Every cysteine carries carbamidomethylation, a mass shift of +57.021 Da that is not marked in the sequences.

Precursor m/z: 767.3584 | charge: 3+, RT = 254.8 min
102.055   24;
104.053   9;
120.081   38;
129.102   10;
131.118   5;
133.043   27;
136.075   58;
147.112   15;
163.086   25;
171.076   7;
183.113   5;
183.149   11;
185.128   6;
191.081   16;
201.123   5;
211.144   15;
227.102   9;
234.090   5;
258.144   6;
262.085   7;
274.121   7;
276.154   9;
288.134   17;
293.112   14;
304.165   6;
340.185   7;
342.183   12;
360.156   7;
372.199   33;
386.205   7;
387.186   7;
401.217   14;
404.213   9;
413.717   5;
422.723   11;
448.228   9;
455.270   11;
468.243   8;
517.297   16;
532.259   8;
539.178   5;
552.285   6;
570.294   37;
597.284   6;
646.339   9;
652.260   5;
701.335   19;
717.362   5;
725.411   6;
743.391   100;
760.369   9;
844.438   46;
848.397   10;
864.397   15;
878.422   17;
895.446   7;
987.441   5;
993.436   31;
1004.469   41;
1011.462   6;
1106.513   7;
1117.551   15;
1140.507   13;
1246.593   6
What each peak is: E immonium = 102.055, M immonium = 104.053, F immonium = 120.081, y1-H2O = 129.102, C(cam) immonium = 133.043, Y immonium = 136.075, y1 = 147.112, a1 = 163.086, int PL-CO = 183.149, b1 = 191.081, int PL = 211.144, int PE = 227.102, int CT-CO = 234.090, y2-H2O = 258.144, int CT = 262.085, int LC = 274.121, y2 = 276.154, b2 = 288.134, int YE = 293.112, int PEL = 340.185, int PLM = 342.183, int MLD = 360.156, y6++ = 372.199, y3-H2O = 386.205, y3-NH3 = 387.186, b3 = 401.217, y3 = 404.213, y7-H2O++ = 413.717, y7++ = 422.723, int PLML = 455.270, int PELQ = 468.243, y4 = 517.297, b4 = 532.259, int DMYE = 539.178, int PLMLD = 570.294, int PELQE = 597.284, y5 = 646.339, int PLMLDM = 701.335, y6 = 743.391, b6 = 760.369, y7 = 844.438, y8-NH3 = 987.441, y8 = 1004.469, y9 = 1117.551, y10 = 1246.593
Best hit: (+43.01)-FPLMLDMYELCTPELQEK
How sure: very strong
Molecular formula: C102H158N22O32S3 | Calculated monoisotopic mass: 2299.0575 Da | Share of listed intensity explained: 82% | Observed mass: 2299.053 Da | Residues the ladder does not order: L5-D6, M7-Y8

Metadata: The sample was sourced from Homo sapiens. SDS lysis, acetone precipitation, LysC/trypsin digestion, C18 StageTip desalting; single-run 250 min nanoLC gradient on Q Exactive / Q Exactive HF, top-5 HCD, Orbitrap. The protease here was trypsin. Fragmentation method: HCD.